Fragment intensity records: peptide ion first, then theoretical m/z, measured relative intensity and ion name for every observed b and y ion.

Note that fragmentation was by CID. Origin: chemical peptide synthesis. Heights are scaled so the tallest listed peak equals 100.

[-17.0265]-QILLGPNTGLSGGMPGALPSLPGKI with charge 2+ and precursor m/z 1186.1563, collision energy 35
414.271	28	y4
527.355	5	y5
614.387	1	y6
711.440	100	y7
719.409	1	b7
820.456	7	b8
824.524	21	y8
877.478	2	b9
895.561	2	y9
932.503	12	y20++
952.583	7	y10
961.014	58	y21++
990.562	9	b10
1017.556	21	y22++
1049.635	94	y11
1074.098	15	y23++
1077.594	5	b11
1120.609	4	b24++
1130.640	3	y24++
1191.637	9	b13
1237.697	4	y13
1294.719	14	y14
1322.677	53	b14
1381.751	12	y15
1476.752	1	b16
1494.835	1	y16
1547.789	15	b17
1551.856	4	y17
1652.904	3	y18
1660.873	61	b18
1844.958	1	b20
1921.021	1	y21
1958.042	9	b21

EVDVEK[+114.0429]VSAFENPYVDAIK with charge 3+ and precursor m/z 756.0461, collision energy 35
229.118	4	b2
260.197	2	y2
331.234	5	y3
344.145	4	b3
354.700	3	y6++
403.226	32	y7++
407.701	1	b6++
443.214	7	b4
446.261	21	y4
457.235	1	b7++
460.248	20	y8++
500.751	5	b8++
524.769	7	y9++
536.269	4	b9++
545.329	11	y5
572.256	7	b5
598.303	30	y10++
609.804	2	b10++
633.822	8	y11++
674.325	14	b11++
677.338	35	y12++
708.393	15	y6
726.872	25	y13++
731.346	18	b12++
779.873	2	b13++
805.445	100	y7
814.394	5	b6
847.941	36	y14++
861.404	2	b14++
910.939	2	b15++
912.462	65	y15++
913.463	38	b7
919.488	54	y8
961.997	16	y16++
968.452	4	b16++
1000.495	6	b8
1003.971	4	b17++
1019.510	76	y17++
1048.531	25	y9
1060.513	8	b18++
1069.044	1	y18++
1071.532	9	b9
1195.599	13	y10
1218.600	3	b10
1266.636	4	y11
1347.643	3	b11
1353.668	4	y12
1461.686	3	b12

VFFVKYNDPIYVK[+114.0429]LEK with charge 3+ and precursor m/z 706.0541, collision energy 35
247.144	13	b2
276.155	4	y2
365.727	2	y5++
389.239	6	y3
392.723	2	b6++
394.213	7	b3
447.258	14	y6++
493.281	7	b4
503.800	2	y7++
507.258	6	b8++
552.327	72	y8++
555.785	12	b9++
612.327	9	b10++
621.376	5	b5
631.377	23	y4
666.862	5	y10++
693.858	9	b11++
730.446	22	y5
743.392	5	b12++
748.393	3	y11++
784.439	6	b6
812.441	14	y12++
861.975	14	y13++
864.461	15	b13++
893.509	58	y6
898.482	3	b7
921.003	5	b14++
935.509	100	y14++
985.525	8	b15++
1006.593	3	y7
1009.043	10	y15++
1013.509	29	b8
1103.646	4	y8
1110.562	5	b9
1218.673	1	y9
1223.646	9	b10
1386.709	2	b11
1485.778	2	b12